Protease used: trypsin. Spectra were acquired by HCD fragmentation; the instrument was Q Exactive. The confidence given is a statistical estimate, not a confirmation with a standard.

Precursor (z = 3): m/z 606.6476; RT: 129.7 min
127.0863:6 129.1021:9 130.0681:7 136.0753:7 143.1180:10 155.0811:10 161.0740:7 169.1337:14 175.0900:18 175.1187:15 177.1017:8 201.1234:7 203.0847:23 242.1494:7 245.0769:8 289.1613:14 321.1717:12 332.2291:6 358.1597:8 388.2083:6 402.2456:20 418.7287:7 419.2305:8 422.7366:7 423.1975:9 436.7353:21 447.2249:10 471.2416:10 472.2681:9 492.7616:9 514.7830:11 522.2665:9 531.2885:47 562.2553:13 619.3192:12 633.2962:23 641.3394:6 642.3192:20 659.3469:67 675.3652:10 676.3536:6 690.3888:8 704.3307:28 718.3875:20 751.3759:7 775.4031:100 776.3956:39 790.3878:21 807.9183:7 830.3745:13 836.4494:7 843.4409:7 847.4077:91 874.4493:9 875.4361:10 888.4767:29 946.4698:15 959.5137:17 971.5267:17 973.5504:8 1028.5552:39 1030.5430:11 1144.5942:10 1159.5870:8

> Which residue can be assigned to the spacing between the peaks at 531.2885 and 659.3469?
Gap 128.0584: glutamine (Q), residue mass 128.0586.

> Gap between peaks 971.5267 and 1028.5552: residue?
The peaks are 57.0285 apart, matching glycine (G) with residue mass 57.0215.

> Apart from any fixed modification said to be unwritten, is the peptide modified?
Negative.

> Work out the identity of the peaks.
175.1187 → y1
289.1613 → y2
402.2456 → y3
531.2885 → y4
659.3469 → y5
790.3878 → y6
847.4077 → y7
946.4698 → y8
522.2665 → y9^2+
423.1975 → b4
619.3192 → b6
718.3875 → b7
775.4031 → b8
388.2083 → b8^2+
436.7353 → b9^2+
971.5267 → b10
1028.5552 → b11
514.7830 → b11^2+
1159.5870 → b12
641.3394 → y5-H2O
642.3192 → y5-NH3
321.1717 → y5-H2O^2+
830.3745 → y7-NH3
143.1180 → a2
690.3888 → a7
127.0863 → internal-GP-CO
155.0811 → internal-GP

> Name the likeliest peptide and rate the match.
LGDHPVVGPVGMQELNR
Confidence in the match: 99%

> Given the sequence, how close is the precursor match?
The error is -2.4 ppm, given a calculated m/z of 606.6491.

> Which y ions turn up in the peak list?
y1, y2, y3, y4, y5, y6, y7, y8 and y9.